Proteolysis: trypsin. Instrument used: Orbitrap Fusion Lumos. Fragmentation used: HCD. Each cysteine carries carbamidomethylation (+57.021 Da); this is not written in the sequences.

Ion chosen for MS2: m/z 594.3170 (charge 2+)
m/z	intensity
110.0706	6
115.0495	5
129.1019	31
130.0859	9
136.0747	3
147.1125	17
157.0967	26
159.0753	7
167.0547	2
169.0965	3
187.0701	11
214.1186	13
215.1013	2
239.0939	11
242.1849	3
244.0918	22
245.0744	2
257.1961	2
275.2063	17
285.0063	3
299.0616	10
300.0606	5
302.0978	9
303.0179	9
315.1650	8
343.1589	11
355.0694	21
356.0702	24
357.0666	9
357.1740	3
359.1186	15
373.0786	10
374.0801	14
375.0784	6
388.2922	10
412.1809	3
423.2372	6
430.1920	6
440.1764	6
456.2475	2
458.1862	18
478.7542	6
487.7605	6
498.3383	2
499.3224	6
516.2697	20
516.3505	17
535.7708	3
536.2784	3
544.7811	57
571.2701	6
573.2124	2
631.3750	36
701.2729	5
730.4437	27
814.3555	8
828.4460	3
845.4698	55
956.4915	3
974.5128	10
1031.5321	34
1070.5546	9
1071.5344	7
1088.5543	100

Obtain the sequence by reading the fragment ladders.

The precursor at m/z 594.3170, charge 2+, has a neutral mass of 1186.619 Da.

y ions in order from the C-terminus, measured from water plus a proton (19.018):
y1 147.1125: +128.0947 = K
y2 275.2063: +128.0938 = K
y3 388.2922: +113.0859 = L/I
y4 516.3505: +128.0583 = Q
y5 631.3750: +115.0245 = D
y6 730.4437: +99.0687 = V
y7 845.4698: +115.0261 = D
y8 974.5128: +129.0430 = E
y9 1031.5321: +57.0193 = G
y10 1088.5543: +57.0222 = G
Whole peptide (MH+) minus the last y ion: 99.07 = V

b series, reading in from the N-terminus, initial value a proton (1.007):
b ion 157.0967: +156.0894 = a gap consistent with R, or G + V
b ion 214.1186: +57.0219 = G
b ion 343.1589: +129.0403 = E
b ion 458.1862: +115.0273 = D

Result: VGGEDVDQLKK, 1186.619 Da (calculated). The steps do not tell L from I, so the letters chosen there are not shown by the ladders.

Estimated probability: 99%
Interpreted peaks:
ion	m/z
int. GG	115.0495
a2	129.1019
y1-NH3	130.0859
y1	147.1125
b2	157.0967
int. GE-CO	159.0753
int. GE	187.0701
b3	214.1186
int. DV	215.1013
int. LK	242.1849
int. DQ	244.0918
int. ED	245.0744
y2-H2O	257.1961
y2	275.2063
int. GED	302.0978
a4	315.1650
b4	343.1589
int. DQL	357.1740
int. GGED	359.1186
y3	388.2922
y7^2+	423.2372
a5	430.1920
b5-H2O	440.1764
int. VDQL	456.2475
b5	458.1862
y8-H2O^2+	478.7542
y8^2+	487.7605
y4-H2O	498.3383
y4-NH3	499.3224
y9^2+	516.2697
y4	516.3505
y10-H2O^2+	535.7708
y10^2+	544.7811
y5	631.3750
y6	730.4437
y7-NH3	828.4460
y7	845.4698
y8	974.5128
y9	1031.5321
y10-NH3	1071.5344
y10	1088.5543